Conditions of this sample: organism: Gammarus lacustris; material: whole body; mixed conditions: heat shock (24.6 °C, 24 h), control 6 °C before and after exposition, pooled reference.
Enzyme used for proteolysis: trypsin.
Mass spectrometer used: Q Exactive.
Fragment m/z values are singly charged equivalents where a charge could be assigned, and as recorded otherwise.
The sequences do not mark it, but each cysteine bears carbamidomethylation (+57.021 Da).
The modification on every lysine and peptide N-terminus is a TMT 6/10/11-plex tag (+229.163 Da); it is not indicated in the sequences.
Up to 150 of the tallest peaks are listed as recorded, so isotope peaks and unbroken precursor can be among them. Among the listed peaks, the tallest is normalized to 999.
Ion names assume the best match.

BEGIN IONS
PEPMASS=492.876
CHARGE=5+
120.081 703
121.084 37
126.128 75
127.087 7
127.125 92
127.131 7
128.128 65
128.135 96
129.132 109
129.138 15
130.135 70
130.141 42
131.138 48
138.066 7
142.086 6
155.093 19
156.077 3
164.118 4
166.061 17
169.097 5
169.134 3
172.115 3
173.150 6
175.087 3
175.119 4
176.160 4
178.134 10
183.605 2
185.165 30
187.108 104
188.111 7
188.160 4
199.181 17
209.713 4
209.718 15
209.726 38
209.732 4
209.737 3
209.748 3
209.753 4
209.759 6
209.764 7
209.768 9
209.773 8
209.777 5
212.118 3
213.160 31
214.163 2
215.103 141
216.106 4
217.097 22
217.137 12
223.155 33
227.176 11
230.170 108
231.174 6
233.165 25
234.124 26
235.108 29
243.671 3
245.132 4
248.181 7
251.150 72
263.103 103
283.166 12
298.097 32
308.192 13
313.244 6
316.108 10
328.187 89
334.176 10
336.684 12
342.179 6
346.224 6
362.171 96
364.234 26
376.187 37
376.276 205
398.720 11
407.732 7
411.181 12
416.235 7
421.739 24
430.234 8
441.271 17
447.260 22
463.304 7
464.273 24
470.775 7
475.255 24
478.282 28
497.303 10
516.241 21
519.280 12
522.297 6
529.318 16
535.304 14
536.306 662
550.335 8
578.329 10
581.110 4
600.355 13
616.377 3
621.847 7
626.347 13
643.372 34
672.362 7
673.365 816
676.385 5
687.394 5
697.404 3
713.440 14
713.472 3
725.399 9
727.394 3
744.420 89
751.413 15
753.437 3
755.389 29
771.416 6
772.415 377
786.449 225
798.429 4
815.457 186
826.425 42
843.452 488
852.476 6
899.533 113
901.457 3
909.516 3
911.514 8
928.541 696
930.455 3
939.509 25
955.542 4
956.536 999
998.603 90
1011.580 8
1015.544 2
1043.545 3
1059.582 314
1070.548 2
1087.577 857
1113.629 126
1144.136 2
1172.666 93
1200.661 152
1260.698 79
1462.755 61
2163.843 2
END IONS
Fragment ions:
imm. F	120.08
imm. F iso1	121.08
reporter ion	126.13
reporter ion	127.13
reporter ion	127.13
reporter ion	128.13
reporter ion	128.14
reporter ion	129.13
reporter ion	129.14
reporter ion	130.14
reporter ion	130.14
reporter ion	131.14
int. VL-CO	185.17
int. DV-CO	187.11
int. DV-CO iso1	188.11
int. LI-CO	199.18
int. VL	213.16
int. VL iso1	214.16
int. DV	215.10
int. DV iso1	216.11
int. LM-CO	217.14
int. IH-CO	223.16
int. LI	227.18
cleaved tag	230.17
cleaved tag iso1	231.17
int. FD-CO	235.11
int. LM	245.13
int. IH	251.15
int. FD	263.10
int. HC	298.10
int. DVL	328.19
int. FDV	362.17
int. LIH	364.23
int. LFD	376.19
y1	376.28
int. IHC	411.18
int. DVLI	441.27
int. VLIH	463.30
int. LFDV	475.26
b2-NH3	497.30
y2-NH3	519.28
y2	536.31
y8-H2O^2	621.85
b3-NH3	626.35
b3	643.37
y3	673.37
y9^2	687.39
a4	744.42
b4-NH3	755.39
b4	772.42
y4	786.45
a5	815.46
b5-NH3	826.43
b5	843.45
y5	899.53
a6	928.54
b6-NH3	939.51
b6	956.54
y6	998.60
a7	1059.58
b7-NH3	1070.55
b7	1087.58
y7	1113.63
a8	1172.67
b8	1200.66
y8	1260.70
b10	1462.76
Suggested sequence: QRQ[Deamidated]EALMLFDVLIHCK
Confidence: 90%
Formula: C104[13C]8H184N26[15N]2O29S2
Intensity explained: 93%
Bonds covered: 13 of 15
Residues whose order the peaks leave open: Q1-Q3